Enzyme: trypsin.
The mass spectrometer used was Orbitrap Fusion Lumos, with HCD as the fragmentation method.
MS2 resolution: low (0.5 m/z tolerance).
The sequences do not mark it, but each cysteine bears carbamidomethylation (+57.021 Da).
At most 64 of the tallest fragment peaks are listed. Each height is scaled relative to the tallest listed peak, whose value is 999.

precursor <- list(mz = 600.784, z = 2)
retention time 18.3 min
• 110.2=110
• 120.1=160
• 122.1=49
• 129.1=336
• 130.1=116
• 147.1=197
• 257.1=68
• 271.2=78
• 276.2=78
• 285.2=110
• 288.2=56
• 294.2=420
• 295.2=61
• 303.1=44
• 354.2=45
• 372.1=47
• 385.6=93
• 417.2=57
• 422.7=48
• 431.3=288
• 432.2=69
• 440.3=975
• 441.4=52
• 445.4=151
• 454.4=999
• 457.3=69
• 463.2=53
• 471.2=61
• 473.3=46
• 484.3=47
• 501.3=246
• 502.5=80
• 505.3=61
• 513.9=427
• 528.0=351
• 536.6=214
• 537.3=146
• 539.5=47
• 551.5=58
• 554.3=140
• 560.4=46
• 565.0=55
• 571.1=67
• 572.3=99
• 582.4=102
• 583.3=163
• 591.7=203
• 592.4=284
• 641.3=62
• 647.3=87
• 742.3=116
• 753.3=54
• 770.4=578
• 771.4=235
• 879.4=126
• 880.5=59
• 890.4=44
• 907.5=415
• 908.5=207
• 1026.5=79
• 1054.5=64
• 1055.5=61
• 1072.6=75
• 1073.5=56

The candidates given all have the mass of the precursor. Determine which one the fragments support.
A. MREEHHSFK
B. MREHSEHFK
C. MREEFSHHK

Option B.

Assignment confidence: 0.99
Labelled peaks:
110.2,imm(H)
120.1,imm(F)
129.1,y1-H2O
147.1,y1
271.2,b2-NH3
276.2,y2-H2O
288.2,b2
294.2,y2
417.2,b3
431.3,y3
432.2,y3 13C
454.4,b7²⁺
457.3,y7²⁺
528.0,b8²⁺
537.3,b4-NH3
554.3,b4
560.4,y4
591.7,parent-H2O²⁺
641.3,b5
647.3,y5
742.3,a6
753.3,b6-NH3
770.4,b6
771.4,b6 13C
879.4,a7
890.4,b7-NH3
907.5,b7
908.5,b7 13C
1026.5,a8
1054.5,b8